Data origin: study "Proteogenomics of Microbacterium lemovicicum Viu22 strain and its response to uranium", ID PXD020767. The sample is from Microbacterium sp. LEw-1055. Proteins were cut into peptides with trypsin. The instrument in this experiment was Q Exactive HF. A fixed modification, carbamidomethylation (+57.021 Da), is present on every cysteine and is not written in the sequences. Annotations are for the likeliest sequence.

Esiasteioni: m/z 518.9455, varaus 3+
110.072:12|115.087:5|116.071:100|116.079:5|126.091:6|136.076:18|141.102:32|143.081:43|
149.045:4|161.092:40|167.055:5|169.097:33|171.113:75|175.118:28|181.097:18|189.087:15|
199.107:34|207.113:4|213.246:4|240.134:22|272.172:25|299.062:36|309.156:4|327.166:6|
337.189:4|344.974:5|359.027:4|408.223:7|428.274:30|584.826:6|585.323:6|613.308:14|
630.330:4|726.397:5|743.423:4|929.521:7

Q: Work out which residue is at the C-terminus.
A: R = arginine.

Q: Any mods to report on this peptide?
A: No reportable modification.

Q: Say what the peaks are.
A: 175.118 y1, 272.172 y2, 428.274 y3, 630.330 y5, 743.423 y6, 929.521 y8, 584.826 y11(2+), 189.087 b2, 613.308 y5-NH3, 726.397 y6-NH3, 161.092 a2, 240.134 int PAA, 327.166 int PAAS, 585.323 y11(2+) 13C

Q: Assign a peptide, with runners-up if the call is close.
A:
1. STPTPAASVISDRPR: firm, 99%

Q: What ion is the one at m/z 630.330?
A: Peak m/z 630.330 -> y5: the last 5 residues (SDRPR), charge 1+.